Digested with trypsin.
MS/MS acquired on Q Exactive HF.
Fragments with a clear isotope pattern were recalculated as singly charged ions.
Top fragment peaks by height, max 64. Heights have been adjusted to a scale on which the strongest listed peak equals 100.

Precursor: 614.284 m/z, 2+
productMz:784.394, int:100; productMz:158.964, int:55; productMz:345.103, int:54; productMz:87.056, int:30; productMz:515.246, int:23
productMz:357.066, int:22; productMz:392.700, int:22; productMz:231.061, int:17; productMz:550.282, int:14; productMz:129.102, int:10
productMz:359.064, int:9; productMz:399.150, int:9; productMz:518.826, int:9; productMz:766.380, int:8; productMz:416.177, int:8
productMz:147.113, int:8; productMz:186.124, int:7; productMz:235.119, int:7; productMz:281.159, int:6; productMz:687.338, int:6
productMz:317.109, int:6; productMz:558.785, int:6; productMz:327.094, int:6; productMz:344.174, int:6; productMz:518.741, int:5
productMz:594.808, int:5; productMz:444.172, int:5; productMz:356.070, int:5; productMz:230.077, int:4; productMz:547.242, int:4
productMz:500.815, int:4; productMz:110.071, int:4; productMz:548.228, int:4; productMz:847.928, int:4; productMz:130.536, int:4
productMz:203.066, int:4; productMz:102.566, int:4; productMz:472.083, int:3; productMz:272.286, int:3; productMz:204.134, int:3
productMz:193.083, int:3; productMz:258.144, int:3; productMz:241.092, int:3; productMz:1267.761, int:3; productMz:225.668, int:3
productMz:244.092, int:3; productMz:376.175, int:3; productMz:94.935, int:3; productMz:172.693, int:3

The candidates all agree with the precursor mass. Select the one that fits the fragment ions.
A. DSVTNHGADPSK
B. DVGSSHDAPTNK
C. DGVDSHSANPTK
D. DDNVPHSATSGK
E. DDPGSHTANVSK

Answer: D
Matched ions (b and y): 2 for A, 1 for B, 1 for C, 10 for D and 2 for E.

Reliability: near certain, 99%
Fragment matches: {"y1": 147.113, "y2": 204.134, "y6": 550.282, "y7": 687.338, "y7²⁺": 344.174, "y8": 784.394, "y8²⁺": 392.700, "b2": 231.061, "b3": 345.103, "b4": 444.172, "y1-H2O": 129.102, "y2-H2O": 186.124, "y8-H2O": 766.380, "b3-H2O": 327.094, "a2": 203.066, "a3": 317.109, "a4": 416.177, "internal DN": 230.077, "internal PH": 235.119, "N immonium": 87.056, "H immonium": 110.071}